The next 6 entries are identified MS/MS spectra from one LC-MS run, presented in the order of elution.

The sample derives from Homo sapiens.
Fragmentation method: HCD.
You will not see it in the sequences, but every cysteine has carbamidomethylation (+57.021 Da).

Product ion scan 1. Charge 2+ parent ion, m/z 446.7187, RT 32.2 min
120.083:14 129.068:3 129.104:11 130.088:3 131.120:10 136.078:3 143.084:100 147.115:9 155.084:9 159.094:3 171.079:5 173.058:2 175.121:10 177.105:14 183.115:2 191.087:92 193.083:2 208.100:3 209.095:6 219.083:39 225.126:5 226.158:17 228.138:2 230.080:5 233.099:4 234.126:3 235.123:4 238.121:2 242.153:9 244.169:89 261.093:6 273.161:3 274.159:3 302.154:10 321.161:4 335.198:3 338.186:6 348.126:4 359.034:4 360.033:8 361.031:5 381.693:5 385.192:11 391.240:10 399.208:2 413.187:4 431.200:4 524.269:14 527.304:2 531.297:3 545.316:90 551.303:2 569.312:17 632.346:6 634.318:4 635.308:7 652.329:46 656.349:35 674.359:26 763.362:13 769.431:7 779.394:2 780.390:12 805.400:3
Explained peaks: [(147.12, "y1 +K"), (244.17, "y2 +P"), (391.24, "y3 +F"), (545.32, "y5 +PG"), (273.16, "y5++"), (674.36, "y6 +E"), (805.40, "y7 +M"), (219.08, "b2 +SM"), (348.13, "b3 +E"), (129.10, "y1-H2O"), (130.09, "y1-NH3"), (226.16, "y2-H2O"), (656.35, "y6-H2O"), (191.09, "a2"), (155.08, "internal PG"), (233.10, "internal ME-CO"), (261.09, "internal ME"), (302.15, "internal PGF"), (399.21, "internal PGFP"), (431.20, "internal EPGF"), (120.08, "imm(F)")]
Plausible peptides:
1) SMEPGFPK 99%

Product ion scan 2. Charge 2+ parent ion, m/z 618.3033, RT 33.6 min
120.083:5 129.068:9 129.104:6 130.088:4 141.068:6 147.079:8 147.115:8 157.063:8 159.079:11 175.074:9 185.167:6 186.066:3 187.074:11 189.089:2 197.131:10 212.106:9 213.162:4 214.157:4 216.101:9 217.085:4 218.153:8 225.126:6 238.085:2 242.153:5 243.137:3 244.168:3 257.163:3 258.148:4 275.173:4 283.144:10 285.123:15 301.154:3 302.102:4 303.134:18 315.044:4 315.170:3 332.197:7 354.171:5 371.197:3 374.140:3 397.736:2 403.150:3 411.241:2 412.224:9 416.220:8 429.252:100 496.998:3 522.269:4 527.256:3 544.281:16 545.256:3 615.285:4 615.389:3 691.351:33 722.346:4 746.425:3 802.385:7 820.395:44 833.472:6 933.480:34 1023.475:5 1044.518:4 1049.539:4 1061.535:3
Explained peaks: [(147.12, "y1 +K"), (218.15, "y2 +A"), (332.20, "y3 +N"), (429.25, "y4 +P"), (544.28, "y5 +D"), (691.35, "y6 +F"), (820.40, "y7 +E"), (933.48, "y8 +L"), (1061.54, "y9 +Q"), (175.07, "b2 +SS"), (303.13, "b3 +Q"), (416.22, "b4 +L"), (129.10, "y1-H2O"), (130.09, "y1-NH3"), (315.17, "y3-NH3"), (411.24, "y4-H2O"), (412.22, "y4-NH3"), (802.39, "y7-H2O"), (1044.52, "y9-NH3"), (522.27, "y9-H2O++"), (157.06, "b2-H2O"), (285.12, "b3-H2O"), (527.26, "b5-H2O"), (147.08, "a2"), (212.11, "internal PN"), (214.16, "internal QL-CO"), (216.10, "internal SQ"), (225.13, "internal LE-H2O"), (242.15, "internal QL"), (243.14, "internal LE"), (283.14, "internal PNA"), (371.20, "internal QLE"), (120.08, "imm(F)")]
Plausible peptides:
1) SSQLEFDPNAK 99%

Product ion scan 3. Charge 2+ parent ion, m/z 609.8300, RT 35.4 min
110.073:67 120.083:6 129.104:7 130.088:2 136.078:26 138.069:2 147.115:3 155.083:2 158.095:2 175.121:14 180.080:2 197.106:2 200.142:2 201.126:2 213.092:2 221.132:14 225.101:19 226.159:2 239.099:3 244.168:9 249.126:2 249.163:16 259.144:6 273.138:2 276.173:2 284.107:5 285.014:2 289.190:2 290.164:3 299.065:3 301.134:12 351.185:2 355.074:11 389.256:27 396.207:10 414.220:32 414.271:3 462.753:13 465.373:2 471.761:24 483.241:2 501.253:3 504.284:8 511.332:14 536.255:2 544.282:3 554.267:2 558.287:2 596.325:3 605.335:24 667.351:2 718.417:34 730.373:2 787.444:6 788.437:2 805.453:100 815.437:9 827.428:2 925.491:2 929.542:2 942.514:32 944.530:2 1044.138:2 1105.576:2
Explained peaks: [(175.12, "y1 +R"), (276.17, "y2 +T"), (389.26, "y3 +L"), (504.28, "y4 +D"), (605.34, "y5 +T"), (718.42, "y6 +L"), (805.45, "y7 +S"), (942.51, "y8 +H"), (471.76, "y8++"), (1105.58, "y9 +Y"), (414.22, "b3 +LYH"), (501.25, "b4 +S"), (158.10, "y1-NH3"), (787.44, "y7-H2O"), (462.75, "y8-H2O++"), (396.21, "b3-H2O"), (483.24, "b4-H2O"), (596.33, "b5-H2O"), (925.49, "b8-H2O"), (249.16, "a2"), (197.11, "internal HS-CO"), (201.13, "internal SL"), (225.10, "internal HS"), (273.14, "internal YH-CO"), (301.13, "internal YH"), (110.07, "imm(H)"), (136.08, "imm(Y)")]
Plausible peptides:
1) LYHSLTDLTR 99%

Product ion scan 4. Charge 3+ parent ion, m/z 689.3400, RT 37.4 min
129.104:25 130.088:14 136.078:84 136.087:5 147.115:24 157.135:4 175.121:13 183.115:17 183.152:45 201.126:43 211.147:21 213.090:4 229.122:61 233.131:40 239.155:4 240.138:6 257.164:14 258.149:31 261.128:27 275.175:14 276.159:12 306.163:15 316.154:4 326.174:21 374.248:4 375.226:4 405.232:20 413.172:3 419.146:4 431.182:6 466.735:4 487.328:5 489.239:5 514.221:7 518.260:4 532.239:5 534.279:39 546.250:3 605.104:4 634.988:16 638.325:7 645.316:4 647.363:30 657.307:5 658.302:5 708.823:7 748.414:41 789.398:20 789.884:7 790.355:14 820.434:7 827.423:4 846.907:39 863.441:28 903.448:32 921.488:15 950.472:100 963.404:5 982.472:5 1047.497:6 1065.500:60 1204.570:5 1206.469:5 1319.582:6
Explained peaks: [(147.12, "y1 +K"), (275.18, "y2 +Q"), (374.25, "y3 +V"), (487.33, "y4 +L"), (820.43, "y7 +SMN(deam)"), (921.49, "y8 +T"), (789.40, "y15++"), (846.91, "y16++ +D"), (903.45, "y17++ +L"), (634.99, "y18+++ +P"), (261.13, "b2 +YP"), (489.24, "b4 +LD"), (790.36, "b15++"), (129.10, "y1-H2O"), (130.09, "y1-NH3"), (257.16, "y2-H2O"), (258.15, "y2-NH3"), (1204.57, "y11-H2O"), (827.42, "b8-NH3"), (658.30, "b13-H2O++"), (233.13, "a2"), (326.17, "internal PLD"), (136.08, "imm(Y)")]
Plausible peptides:
1) YPLDGAARGEDTSMN(deam)LVQK 99%

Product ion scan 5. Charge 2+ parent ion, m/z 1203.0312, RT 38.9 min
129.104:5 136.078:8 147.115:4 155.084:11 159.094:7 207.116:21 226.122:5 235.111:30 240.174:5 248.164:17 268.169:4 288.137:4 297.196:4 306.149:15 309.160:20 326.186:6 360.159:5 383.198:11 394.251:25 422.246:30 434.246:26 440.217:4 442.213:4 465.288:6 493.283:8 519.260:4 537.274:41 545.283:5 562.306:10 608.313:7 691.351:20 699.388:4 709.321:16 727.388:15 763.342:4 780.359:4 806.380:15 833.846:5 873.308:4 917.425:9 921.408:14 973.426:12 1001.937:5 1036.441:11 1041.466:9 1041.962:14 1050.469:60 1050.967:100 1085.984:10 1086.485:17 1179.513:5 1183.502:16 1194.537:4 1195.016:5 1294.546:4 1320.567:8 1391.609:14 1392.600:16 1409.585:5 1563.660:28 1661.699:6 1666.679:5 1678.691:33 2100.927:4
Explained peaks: [(147.12, "y1 +K"), (248.16, "y2 +T"), (434.25, "y3 +W"), (562.31, "y4 +Q"), (691.35, "y5 +E"), (806.38, "y6 +D"), (921.41, "y7 +D"), (1036.44, "y8 +D"), (1183.50, "y9 +F"), (1320.57, "y10 +H"), (1391.61, "y11 +A"), (1563.66, "y13 +GD"), (1678.69, "y14 +N(deam)"), (973.43, "y17++ +PGI"), (1001.94, "y18++ +G"), (1050.47, "y19++ +P"), (1085.98, "y20++ +A"), (235.11, "b2 +AY"), (306.15, "b3 +A"), (727.39, "b8"), (129.10, "y1-H2O"), (545.28, "y4-NH3"), (1041.47, "y19-H2O++"), (288.14, "b3-H2O"), (442.21, "b5-H2O"), (207.12, "a2"), (699.39, "a8"), (155.08, "internal PG"), (226.12, "internal APG"), (268.17, "internal PGI"), (309.16, "internal PGPG"), (383.20, "internal PGIN(deam)"), (422.25, "internal PGPGI"), (440.22, "internal PGIN(deam)G"), (537.27, "internal PGPGIN(deam)"), (136.08, "imm(Y)"), (159.09, "imm(W)"), (1041.96, "y19-H2O++ iso1"), (1050.97, "y19++ iso1"), (1086.49, "y20++ iso1"), (1392.60, "y11 iso1")]
Plausible peptides:
1) AYAPGPGIN(deam)GDAHFDDDEQWTK 99%

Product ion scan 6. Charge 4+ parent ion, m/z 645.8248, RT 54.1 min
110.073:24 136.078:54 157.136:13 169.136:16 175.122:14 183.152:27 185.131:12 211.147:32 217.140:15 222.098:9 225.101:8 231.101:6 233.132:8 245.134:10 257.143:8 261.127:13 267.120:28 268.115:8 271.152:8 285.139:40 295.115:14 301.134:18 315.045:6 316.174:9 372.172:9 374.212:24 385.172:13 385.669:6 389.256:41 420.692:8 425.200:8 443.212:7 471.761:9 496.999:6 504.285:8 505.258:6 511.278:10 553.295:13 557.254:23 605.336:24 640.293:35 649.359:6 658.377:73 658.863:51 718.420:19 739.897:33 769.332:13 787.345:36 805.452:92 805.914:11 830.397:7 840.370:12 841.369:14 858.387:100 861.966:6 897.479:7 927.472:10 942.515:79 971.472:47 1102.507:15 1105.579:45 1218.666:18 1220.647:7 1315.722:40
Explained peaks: [(175.12, "y1 +R"), (389.26, "y3 +LT"), (504.29, "y4 +D"), (605.34, "y5 +T"), (718.42, "y6 +L"), (805.45, "y7 +S"), (942.52, "y8 +H"), (471.76, "y8++"), (1105.58, "y9 +Y"), (553.30, "y9++"), (1218.67, "y10 +L"), (1315.72, "y11 +P"), (739.90, "y12++ +Y"), (861.97, "y14++ +LM"), (897.48, "y15++ +A"), (285.14, "b2 +FH"), (372.17, "b3 +S"), (443.21, "b4 +A"), (557.25, "b5 +N"), (787.35, "b7 +TE"), (858.39, "b8 +A"), (971.47, "b9 +L"), (1102.51, "b10 +M"), (649.36, "y11-H2O++"), (425.20, "b4-H2O"), (640.29, "b6-H2O"), (769.33, "b7-H2O"), (385.17, "b7-H2O++"), (385.67, "b7-NH3++"), (840.37, "b8-H2O"), (420.69, "b8-H2O++"), (257.14, "a2"), (830.40, "a8"), (157.14, "internal AL-CO"), (183.15, "internal PL-CO"), (185.13, "internal AL"), (211.15, "internal PL"), (217.14, "internal LM-CO"), (225.10, "internal HS"), (231.10, "internal TE"), (233.13, "internal YP-CO"), (245.13, "internal LM"), (261.13, "internal YP"), (267.12, "internal MY-CO"), (295.12, "internal MY"), (301.13, "internal YH"), (316.17, "internal ALM"), (374.21, "internal YPL"), (505.26, "internal LMYP"), (110.07, "imm(H)"), (136.08, "imm(Y)")]
Plausible peptides:
1) FHSANTEALMYPLYHSLTDLTR 99%